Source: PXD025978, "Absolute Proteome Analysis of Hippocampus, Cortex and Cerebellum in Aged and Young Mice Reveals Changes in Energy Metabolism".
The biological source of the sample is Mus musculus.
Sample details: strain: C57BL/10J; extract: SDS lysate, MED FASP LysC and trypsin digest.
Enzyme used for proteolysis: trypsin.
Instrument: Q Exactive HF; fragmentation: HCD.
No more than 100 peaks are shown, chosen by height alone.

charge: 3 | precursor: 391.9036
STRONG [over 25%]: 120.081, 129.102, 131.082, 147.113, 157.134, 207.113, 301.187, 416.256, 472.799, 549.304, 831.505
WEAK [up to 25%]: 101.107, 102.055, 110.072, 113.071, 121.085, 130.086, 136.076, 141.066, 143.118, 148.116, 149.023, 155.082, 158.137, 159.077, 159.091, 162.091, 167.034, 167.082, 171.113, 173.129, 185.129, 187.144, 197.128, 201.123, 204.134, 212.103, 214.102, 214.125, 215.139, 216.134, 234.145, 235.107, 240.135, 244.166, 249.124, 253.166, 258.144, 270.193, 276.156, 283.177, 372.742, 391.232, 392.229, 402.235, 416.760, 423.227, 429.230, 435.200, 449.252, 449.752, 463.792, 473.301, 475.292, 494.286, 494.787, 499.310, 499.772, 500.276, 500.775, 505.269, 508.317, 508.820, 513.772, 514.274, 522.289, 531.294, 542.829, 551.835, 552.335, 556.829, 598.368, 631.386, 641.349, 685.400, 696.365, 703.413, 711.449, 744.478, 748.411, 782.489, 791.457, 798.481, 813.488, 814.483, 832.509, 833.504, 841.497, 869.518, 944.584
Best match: ASAISIRLGASK
Confidence in the match: 0.99
Mods: none
Molecular formula: C50H92N16O16
Monoisotopic mass: 1172.6877 Da
Explained intensity: 40%
Backbone bonds with an ion: 10 of 11
Protein match: PEST proteolytic signal-containing nuclear protein (Pcnp, Q6P8I4)
Position in protein: 83-94
Taxon: Mus musculus
Neutral mass: 1172.689 Da
Order taken from the database: L8-G9
Marked peaks: 101.107 immonium K, 129.102 y1-18, 130.086 y1-17, 131.082 a2, 141.066 b2-18, 147.113 y1, 148.116 y1 13C, 159.077 b2, 212.103 b3-18, 216.134 y2-18, 234.145 y2, 372.742 y7(2+), 416.256 y8(2+), 416.760 y8(2+) 13C, 463.792 y9-18(2+), 472.799 y9(2+), 473.301 y9(2+) 13C, 475.292 y5, 499.310 y10-18(2+), 508.317 y10(2+), 508.820 y10(2+) 13C, 542.829 y11-18(2+), 551.835 y11(2+), 552.335 y11(2+) 13C, 631.386 y6, 744.478 y7, 813.488 y8-18, 814.483 y8-17, 831.505 y8, 832.509 y8 13C, 869.518 b9, 944.584 y9